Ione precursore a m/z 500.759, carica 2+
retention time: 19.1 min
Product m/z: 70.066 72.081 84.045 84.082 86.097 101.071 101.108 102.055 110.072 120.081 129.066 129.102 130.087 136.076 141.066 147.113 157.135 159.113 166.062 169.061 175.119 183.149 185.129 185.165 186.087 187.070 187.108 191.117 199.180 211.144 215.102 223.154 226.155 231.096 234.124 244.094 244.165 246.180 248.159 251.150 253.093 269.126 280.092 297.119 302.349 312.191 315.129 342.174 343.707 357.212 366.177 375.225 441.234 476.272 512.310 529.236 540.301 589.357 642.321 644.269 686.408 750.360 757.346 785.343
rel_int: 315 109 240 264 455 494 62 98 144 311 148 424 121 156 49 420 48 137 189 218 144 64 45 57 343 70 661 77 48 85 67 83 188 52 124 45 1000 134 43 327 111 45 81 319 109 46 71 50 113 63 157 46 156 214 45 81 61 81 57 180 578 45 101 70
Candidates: {"IHDYIDPK": 0.99}
Modified residues: none; Elemental formula: C46H69N11O14; Calculated monoisotopic mass: 999.5025 Da; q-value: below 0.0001; Protein's organism: Giardia duodenalis; Stretches of unproven order: I1-H2
Annotation: immonium P 70.066, immonium K-NH3 84.082, immonium L/I 86.097, immonium K 101.108, immonium H 110.072, y1-H2O 129.102, y1-NH3 130.087, immonium Y 136.076, y1 147.113, a2 223.154, y2-H2O 226.155, y2 244.165, b2 251.150, b3 366.177, b4 529.236, b5 642.321, y6 750.360, b6 757.346
Likely also present: EGQPLTEVK/2 at m/z 500.77, with b2 187.070, y2 246.180, b3 315.129, y3 375.225, y4 476.272, y5 589.357, y6 686.408

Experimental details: Sample: Giardia duodenalis assemblage B. Sample conditions: strain: WBC6; material: trophozoites; genotype: wild type (untransfected); medium: modified TYI-S-33. Digestion: trypsin. The spectra come from Q Exactive HF, and fragmentation was by HCD.